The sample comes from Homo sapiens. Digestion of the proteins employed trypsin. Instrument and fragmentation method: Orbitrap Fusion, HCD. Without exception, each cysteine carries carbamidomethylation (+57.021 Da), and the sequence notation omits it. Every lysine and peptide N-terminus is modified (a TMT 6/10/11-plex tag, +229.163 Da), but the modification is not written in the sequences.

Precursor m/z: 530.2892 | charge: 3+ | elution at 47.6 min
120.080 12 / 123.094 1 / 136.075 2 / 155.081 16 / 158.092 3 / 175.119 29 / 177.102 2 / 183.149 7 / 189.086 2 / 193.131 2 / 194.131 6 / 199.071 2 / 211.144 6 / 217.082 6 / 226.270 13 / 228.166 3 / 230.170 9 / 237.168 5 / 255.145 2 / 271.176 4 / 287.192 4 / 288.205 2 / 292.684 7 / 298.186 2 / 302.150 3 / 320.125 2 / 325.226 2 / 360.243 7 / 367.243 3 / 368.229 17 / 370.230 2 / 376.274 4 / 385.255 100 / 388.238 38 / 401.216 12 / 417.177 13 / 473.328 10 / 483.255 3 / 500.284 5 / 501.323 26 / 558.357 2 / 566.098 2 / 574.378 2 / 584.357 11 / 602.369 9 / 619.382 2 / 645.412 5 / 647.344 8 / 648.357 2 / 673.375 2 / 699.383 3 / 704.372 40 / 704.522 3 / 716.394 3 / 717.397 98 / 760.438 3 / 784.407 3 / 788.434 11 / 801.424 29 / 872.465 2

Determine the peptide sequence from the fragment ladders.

The precursor ion (m/z 530.2892, charge 3+) has a neutral mass of 1587.846 Da.

y ladder (C-terminus first), start = water + proton (19.018):
y1 175.119: +156.101 = R
y2 288.205: +113.086 = L/I
y3 385.255: +97.050 = P
y4 500.284: +115.029 = D
y5 647.344: +147.060 = F
y6 704.372: +57.028 = G
y7 801.424: +97.052 = P
y8 872.465: +71.041 = A
Gap from the last y ion to MH+: 716.39 = an unread stretch

b ladder (N-terminus first), start = proton (1.007):
b1 287.192: +286.185 = G with the terminal +229.16
b2 388.238: +101.046 = T
b3 501.323: +113.085 = L/I
b4 602.369: +101.046 = T
b5 717.397: +115.028 = D
b6 788.434: +71.037 = A

The matching peptide is GTITDAPGFDPLR; 1587.846 Da is its calculated mass. Telling L from I takes more than these masses.

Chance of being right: 0.99
Annotated peaks: 175.119: y1 | 288.205: y2 | 385.255: y3 | 193.131: y3^2 | 500.284: y4 | 647.344: y5 | 704.372: y6 | 801.424: y7 | 401.216: y7^2 | 872.465: y8 | 287.192: b1 | 388.238: b2 | 501.323: b3 | 602.369: b4 | 717.397: b5 | 788.434: b6 | 158.092: y1-17 | 271.176: y2-17 | 367.243: y3-18 | 368.229: y3-17 | 483.255: y4-17 | 370.230: b2-18 | 584.357: b4-18 | 699.383: b5-18 | 360.243: a2 | 473.328: a3 | 574.378: a4 | 760.438: a6 | 155.081: internal-PG | 183.149: internal-PL-28 | 189.086: internal-TD-28 | 199.071: internal-TD-18 | 211.144: internal-PL | 217.082: internal-TD | 302.150: internal-PGF | 320.125: internal-GFD | 417.177: internal-PGFD | 120.080: immonium F | 230.170: cleaved tag